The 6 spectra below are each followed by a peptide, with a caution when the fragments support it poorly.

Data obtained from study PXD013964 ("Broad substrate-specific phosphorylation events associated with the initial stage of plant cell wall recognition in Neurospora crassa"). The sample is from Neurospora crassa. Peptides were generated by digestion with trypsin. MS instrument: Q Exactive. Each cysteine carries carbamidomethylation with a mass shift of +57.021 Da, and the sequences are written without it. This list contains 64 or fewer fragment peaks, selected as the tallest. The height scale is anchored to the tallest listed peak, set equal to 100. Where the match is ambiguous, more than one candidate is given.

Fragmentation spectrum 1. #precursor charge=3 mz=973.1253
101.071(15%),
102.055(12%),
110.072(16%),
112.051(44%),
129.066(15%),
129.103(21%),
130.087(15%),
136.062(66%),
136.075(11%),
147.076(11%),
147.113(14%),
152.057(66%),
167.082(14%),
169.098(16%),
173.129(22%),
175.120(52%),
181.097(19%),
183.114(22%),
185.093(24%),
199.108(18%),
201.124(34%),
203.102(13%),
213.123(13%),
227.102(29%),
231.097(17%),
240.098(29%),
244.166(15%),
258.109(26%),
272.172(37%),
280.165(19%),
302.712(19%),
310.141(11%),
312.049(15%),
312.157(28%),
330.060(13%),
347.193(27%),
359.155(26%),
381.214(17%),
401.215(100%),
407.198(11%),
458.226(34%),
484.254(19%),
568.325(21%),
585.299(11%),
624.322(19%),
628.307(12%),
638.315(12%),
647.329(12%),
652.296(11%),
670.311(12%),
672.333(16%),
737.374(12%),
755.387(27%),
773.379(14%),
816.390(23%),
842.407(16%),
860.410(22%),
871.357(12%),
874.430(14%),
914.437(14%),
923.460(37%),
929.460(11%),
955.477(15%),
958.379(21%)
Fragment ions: 175.120 y1, 401.215 y3, 871.357 y7, 201.124 b2, 458.226 b4, 755.387 b7, 484.254 y4-H3PO4, 585.299 y5-H3PO4, 672.333 y6-H3PO4, 773.379 y7-H3PO4, 860.410 y8-H3PO4, 183.114 b2-H2O, 312.157 b3-H2O, 638.315 b6-H2O, 173.129 a2, 359.155 internal TEQ, 101.071 immonium Q, 102.055 immonium E
Ranking:
* VTEQPTVTTGPETTTTTTLSTSTT[Phospho]PER (0.85)
* anything else (0.15)

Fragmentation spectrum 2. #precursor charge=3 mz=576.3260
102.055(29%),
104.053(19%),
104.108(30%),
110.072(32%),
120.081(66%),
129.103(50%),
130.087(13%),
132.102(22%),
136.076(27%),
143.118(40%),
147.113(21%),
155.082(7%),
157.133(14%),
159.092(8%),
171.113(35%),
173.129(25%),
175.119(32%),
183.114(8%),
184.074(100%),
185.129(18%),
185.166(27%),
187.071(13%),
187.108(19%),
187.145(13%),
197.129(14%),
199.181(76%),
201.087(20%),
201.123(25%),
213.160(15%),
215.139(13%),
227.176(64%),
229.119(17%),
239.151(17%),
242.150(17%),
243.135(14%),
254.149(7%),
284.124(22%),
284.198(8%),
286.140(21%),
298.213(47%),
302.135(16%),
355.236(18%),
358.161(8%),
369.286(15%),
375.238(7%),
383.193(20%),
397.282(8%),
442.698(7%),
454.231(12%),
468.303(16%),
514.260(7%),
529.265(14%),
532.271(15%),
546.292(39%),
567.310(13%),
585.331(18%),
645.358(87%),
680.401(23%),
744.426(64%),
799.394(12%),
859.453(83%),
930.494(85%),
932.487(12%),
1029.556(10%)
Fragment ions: 132.102 y1, 546.292 y4, 645.358 y5, 744.426 y6, 859.453 y7, 930.494 y8, 1029.556 y9, 227.176 b2, 298.213 b3, 397.282 b4, 243.135 y2-H2O, 529.265 y4-NH3, 680.401 b7-H2O, 199.181 a2, 369.286 a4, 242.150 internal AVA, 284.124 internal AET-H2O, 284.198 internal LAV, 286.140 internal VAD, 302.135 internal AET, 355.236 internal LAVA, 514.260 internal VREE, 102.055 immonium E
Ranking:
* LLAVAETVADVVREEL (0.99)

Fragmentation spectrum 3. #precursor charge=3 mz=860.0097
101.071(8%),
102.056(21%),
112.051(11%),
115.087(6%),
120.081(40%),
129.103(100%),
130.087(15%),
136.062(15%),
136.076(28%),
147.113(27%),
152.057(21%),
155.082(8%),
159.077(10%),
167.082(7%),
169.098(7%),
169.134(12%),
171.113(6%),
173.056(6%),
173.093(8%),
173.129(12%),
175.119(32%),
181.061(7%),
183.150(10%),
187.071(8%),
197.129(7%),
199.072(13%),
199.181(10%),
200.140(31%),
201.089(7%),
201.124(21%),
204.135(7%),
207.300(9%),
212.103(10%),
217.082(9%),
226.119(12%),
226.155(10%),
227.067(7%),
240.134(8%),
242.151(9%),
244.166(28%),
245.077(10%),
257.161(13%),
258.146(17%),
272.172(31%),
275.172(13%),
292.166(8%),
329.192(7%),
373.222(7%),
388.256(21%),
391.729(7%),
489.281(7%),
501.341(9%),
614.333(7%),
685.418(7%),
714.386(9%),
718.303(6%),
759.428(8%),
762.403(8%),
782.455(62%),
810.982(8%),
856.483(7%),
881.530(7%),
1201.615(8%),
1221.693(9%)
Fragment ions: 147.113 y1, 275.172 y2, 388.256 y3, 501.341 y4, 759.428 y6, 187.071 b2, 129.103 y1-H2O, 130.087 y1-NH3, 257.161 y2-H2O, 258.146 y2-NH3, 102.056 a1, 159.077 a2, 101.071 immonium Q, 120.081 immonium F, 136.076 immonium Y
Ranking:
* EGFYKSDS[Phospho]DLGDES[Phospho]EEEILQK (0.25)
* EGFYKS[Phospho]DS[Phospho]DLGDESEEEILQK (0.25)
* EGFYKS[Phospho]DSDLGDES[Phospho]EEEILQK (0.20)
* EGFY[Phospho]KSDS[Phospho]DLGDESEEEILQK (0.05)
* anything else (0.25)
Localization is not certain.

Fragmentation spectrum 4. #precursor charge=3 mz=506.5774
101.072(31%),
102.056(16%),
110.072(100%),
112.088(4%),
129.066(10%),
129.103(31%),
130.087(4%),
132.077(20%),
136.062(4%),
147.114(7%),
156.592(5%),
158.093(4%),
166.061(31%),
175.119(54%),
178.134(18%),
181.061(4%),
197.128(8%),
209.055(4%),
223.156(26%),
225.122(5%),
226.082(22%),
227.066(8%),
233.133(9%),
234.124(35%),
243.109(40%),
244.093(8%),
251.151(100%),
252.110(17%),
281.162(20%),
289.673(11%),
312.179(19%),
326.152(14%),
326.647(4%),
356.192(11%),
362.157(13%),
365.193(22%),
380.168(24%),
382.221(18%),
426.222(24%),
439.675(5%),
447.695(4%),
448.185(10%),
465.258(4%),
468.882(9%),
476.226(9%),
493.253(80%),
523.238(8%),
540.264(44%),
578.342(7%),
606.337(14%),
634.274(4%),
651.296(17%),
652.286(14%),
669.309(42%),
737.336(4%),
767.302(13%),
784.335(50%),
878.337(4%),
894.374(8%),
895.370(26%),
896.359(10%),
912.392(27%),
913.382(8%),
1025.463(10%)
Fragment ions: 175.119 y1, 312.179 y2, 156.592 y2++, 426.222 y3, 540.264 y4, 669.309 y5, 784.335 y6, 912.392 y7, 468.882 y11+++, 251.151 b2, 365.193 b3, 493.253 b4, 606.337 b5, 158.093 y1-NH3, 523.238 y4-NH3, 651.296 y5-H2O, 652.286 y5-NH3, 326.152 y5-H2O++, 326.647 y5-NH3++, 767.302 y6-NH3, 894.374 y7-H2O, 895.370 y7-NH3, 447.695 y7-H2O++, 448.185 y7-NH3++, 476.226 b4-NH3, 223.156 a2, 465.258 a4, 578.342 a5, 243.109 internal NQ, 244.093 internal QD, 252.110 internal HN, 356.192 internal NQI, 380.168 internal HNQ, 101.072 immonium Q, 102.056 immonium E, 110.072 immonium H, 112.088 immonium R-NH3
Ranking:
* LHNQIQDENNHR (0.99)

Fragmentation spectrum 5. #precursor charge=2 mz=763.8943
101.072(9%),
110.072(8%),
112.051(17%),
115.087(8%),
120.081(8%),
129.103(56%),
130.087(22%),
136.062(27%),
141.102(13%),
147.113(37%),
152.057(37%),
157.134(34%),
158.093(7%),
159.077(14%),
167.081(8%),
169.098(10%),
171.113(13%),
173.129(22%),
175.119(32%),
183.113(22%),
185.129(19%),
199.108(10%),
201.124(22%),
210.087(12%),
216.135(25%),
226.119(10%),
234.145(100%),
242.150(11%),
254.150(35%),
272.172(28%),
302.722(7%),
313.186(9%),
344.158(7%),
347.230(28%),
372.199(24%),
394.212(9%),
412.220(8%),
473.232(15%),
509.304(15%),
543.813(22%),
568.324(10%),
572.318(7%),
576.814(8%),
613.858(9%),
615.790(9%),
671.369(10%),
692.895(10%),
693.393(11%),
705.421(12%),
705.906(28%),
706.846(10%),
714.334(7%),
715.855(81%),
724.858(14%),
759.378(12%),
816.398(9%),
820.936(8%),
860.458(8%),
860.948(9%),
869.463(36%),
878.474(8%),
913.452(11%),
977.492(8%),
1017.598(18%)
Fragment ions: 147.113 y1, 234.145 y2, 347.230 y3, 705.421 y7, 1017.598 y10, 509.304 y10++, 185.129 b2, 242.150 b3, 129.103 y1-H2O, 130.087 y1-NH3, 216.135 y2-H2O, 543.813 y11-H3PO4++, 412.220 b5-H3PO4, 157.134 a2, 313.186 internal PSK
Ranking:
* ALGTS[Phospho]PSKATSVISK (0.95)

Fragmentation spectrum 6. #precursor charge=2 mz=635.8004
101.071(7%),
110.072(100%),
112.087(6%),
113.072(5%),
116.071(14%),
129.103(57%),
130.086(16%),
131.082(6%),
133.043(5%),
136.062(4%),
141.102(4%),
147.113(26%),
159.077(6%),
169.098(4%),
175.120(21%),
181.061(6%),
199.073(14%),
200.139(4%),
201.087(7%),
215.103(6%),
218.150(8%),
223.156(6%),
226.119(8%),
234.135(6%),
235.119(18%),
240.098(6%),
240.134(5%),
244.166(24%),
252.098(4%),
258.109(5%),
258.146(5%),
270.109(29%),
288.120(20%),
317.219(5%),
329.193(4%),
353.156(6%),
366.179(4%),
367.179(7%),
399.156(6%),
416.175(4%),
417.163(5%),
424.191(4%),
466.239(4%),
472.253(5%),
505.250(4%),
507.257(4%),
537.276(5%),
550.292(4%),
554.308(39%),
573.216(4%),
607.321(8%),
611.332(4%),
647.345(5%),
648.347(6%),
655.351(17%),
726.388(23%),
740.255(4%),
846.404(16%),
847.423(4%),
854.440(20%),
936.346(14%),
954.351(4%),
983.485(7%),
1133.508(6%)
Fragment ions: 175.120 y1, 329.193 y3, 554.308 y5, 655.351 y6, 726.388 y7, 854.440 y8, 983.485 y9, 288.120 b3, 417.163 b4, 537.276 y5-NH3, 199.073 b2-H2O, 270.109 b3-H2O, 399.156 b4-H2O, 416.175 internal SAEQ, 101.071 immonium Q, 112.087 immonium R-NH3
Ranking:
* [Acetyl]-SSAEQATPQGPR (0.90)